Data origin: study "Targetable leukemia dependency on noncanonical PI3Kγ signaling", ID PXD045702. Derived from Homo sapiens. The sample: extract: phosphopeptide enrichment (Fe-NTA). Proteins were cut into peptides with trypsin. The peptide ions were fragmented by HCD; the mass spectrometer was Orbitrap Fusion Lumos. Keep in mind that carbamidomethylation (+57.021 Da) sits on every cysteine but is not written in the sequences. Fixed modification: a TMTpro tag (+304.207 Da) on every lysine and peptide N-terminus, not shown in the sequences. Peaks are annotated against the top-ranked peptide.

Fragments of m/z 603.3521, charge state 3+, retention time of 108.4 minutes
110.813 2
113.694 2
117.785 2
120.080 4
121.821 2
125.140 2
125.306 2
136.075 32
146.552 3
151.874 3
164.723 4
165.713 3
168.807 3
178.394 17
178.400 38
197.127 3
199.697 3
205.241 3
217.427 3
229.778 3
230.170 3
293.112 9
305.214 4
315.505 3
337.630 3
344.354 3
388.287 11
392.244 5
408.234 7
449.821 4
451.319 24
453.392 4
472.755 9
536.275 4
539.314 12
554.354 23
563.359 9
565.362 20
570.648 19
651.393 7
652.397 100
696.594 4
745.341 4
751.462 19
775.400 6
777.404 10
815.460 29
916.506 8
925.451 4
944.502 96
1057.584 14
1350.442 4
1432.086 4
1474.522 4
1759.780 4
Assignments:
451.319  y1 +K
565.362  y2 +N
751.462  y4 +VS
392.244  b1 +S
539.314  b2 +F
652.397  b3 +L
815.460  b4 +Y
944.502  b5 +E
1057.584  b6 +I
916.506  a5
293.112  YE internal
120.080  imm. F
136.075  imm. Y
305.214  tag ion
Best match: SFLYEIVSNK (confidence 99%)
Mods: only the fixed ones; Molecular formula: C72[13C]14H136N14[15N]4O23; Share of listed intensity explained: 60%; Taxon: Homo sapiens; Order not fixed by the main ion series: V7-S8